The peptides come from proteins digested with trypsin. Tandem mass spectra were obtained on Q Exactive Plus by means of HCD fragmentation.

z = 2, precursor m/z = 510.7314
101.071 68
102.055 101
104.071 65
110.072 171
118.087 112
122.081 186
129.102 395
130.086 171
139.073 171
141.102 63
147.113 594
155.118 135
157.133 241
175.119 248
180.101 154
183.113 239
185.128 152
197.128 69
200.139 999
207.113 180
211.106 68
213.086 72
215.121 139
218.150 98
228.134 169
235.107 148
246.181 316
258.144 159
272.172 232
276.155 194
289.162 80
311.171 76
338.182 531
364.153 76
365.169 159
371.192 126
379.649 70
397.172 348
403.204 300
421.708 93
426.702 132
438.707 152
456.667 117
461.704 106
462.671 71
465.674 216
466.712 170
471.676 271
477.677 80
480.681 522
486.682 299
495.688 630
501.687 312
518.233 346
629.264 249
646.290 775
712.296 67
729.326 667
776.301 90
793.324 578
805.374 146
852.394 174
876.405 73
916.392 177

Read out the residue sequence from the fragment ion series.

The uncharged mass of the precursor at m/z 510.7314 (2+) is 1019.448 Da.

y ions in order from the C-terminus, measured from water plus a proton (19.018):
y1 175.119: +156.101 = R
y2 289.162: +114.043 = N
y3 403.204: +114.042 = N
y4 518.233: +115.029 = D
y5 646.290: +128.057 = Q
y6 793.324: +147.034 = M(+15.99)
Whole peptide (MH+) minus the last y ion: 227.13 = a gap (could be A + R, or L/I + N, or Q + V, in either order)

Result: [gap 227.13]M[Oxidation]QDNNR, incomplete where a mass is shown.

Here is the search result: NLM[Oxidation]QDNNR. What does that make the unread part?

The gap of 227.13 is NL, calculated 227.127.
Calculated mass 1019.445 Da; observed 1019.448 Da.

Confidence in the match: 99%
Ions assigned: 175.119 y1+, 289.162 y2+, 403.204 y3+, 518.233 y4+, 646.290 y5+, 793.324 y6+, 228.134 b2+, 629.264 y5-NH3+, 729.326 y6-CH4SO+, 776.301 y6-NH3+, 211.106 b2-NH3+, 311.171 b3-CH4SO+, 200.139 a2+, 101.071 imm(Q)